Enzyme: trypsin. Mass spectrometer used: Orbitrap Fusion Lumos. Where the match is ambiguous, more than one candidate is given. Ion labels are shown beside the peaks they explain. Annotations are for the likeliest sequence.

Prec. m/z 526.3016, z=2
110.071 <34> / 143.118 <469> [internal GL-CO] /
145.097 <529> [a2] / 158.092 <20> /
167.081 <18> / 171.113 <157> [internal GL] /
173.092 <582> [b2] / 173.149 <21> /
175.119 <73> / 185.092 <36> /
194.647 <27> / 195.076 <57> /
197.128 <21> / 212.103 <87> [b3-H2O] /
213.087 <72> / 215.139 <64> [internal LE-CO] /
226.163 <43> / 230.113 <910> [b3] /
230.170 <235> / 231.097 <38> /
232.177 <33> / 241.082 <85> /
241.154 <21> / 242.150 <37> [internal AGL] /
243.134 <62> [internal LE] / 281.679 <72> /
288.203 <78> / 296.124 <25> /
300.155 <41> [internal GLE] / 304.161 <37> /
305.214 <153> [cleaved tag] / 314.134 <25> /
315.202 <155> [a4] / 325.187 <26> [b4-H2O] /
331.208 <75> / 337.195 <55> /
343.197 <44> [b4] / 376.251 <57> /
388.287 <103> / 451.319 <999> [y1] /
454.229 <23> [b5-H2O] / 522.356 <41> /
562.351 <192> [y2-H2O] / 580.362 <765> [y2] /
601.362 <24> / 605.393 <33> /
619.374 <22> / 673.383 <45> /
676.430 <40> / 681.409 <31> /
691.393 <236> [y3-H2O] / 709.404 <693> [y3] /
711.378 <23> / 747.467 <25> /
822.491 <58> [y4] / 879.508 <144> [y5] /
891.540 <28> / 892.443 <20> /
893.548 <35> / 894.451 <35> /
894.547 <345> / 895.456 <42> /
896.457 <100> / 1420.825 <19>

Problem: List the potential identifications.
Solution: TAGLEEK[TMTpro]
Estimated confidence: 0.98
Other contenders: -

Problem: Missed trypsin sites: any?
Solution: There are none.

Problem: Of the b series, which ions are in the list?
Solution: b2, b3 and b4.

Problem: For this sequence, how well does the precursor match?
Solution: m/z calculated: 526.3014. Resulting error: +0.4 ppm.

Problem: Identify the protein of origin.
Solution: Importin-5 (Ipo5, Q8BKC5), residues 672 to 678 (shared; other genes: 1).